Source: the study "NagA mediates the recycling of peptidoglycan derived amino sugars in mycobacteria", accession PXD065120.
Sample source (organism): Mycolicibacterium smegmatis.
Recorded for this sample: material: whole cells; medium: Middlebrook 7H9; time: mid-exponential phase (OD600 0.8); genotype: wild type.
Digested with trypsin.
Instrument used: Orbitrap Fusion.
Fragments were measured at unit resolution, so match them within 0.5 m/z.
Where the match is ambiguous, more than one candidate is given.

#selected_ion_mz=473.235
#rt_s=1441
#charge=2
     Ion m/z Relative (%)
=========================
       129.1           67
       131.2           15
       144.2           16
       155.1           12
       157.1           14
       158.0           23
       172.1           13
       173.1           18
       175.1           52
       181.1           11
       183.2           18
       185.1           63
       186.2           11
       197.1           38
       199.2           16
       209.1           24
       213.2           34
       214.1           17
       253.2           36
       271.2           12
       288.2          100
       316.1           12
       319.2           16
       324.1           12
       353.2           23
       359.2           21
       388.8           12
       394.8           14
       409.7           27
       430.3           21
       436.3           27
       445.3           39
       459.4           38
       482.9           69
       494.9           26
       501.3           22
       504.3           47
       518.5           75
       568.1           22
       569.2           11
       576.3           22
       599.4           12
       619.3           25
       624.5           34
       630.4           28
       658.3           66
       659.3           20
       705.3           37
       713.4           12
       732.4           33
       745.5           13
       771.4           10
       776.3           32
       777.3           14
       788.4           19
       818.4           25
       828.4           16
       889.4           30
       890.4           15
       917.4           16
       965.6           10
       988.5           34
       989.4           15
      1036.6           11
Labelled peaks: y1 +R (175.1), y2 +L (288.2), y3 +A (359.2), y4 +A (430.3), y5 +A (501.3), y7 +ED (745.5), b4 (445.3), b7 +AAA (658.3), b8 +L (771.4), y1-H2O (157.1), y1-NH3 (158.0), y2-NH3 (271.2), y6-NH3 (599.4), b2-H2O (183.2), a2 (173.1), b7 iso1 (659.3)
Leading candidate: EAEDAAALR
Est. probability: 98%
Could also be: none in contention
Mods: none | Monoisotopic mass: 944.4563 Da | Intensity explained: 27% | Bond coverage: 6 of 8 | From protein: Dihydroorotase (pyrC, I7GAC5) | Protein positions: 289-297 | Protein's organism: Mycolicibacterium smegmatis